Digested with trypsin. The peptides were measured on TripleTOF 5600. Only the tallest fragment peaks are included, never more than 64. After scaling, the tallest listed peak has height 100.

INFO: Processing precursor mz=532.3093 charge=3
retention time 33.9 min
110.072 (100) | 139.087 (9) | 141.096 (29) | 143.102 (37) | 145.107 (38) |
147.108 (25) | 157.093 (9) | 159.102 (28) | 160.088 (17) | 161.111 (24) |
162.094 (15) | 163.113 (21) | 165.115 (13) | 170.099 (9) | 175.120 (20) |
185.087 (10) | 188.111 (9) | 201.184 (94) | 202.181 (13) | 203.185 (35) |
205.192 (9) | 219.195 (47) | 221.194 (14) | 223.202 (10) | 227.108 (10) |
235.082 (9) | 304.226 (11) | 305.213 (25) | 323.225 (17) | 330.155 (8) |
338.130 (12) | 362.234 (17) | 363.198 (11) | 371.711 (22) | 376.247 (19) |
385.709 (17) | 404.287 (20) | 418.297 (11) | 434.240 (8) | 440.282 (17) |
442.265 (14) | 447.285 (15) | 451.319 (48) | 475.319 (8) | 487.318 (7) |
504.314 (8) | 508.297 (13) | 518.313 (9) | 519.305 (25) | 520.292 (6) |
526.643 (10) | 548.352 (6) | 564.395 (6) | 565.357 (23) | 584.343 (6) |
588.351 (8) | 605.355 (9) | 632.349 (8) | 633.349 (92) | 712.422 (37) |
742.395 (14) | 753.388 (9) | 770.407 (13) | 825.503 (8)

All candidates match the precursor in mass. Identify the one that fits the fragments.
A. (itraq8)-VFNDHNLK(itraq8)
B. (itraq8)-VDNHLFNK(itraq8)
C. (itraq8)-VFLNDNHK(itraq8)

(itraq8)-VDNHLFNK(itraq8), listed as B. Looking at matched b and y ions, we get 3 for A, 9 for B and 2 for C.

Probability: 0.99
Labelled peaks: 451.319 y1; 565.357 y2; 712.422 y3; 825.503 y4; 404.287 b1; 519.305 b2; 633.349 b3; 770.407 b4; 385.709 b4²⁺; 753.388 b4-NH3; 605.355 a3; 526.643 prec-NH3³⁺; 110.072 imm. H; 305.213 whole tag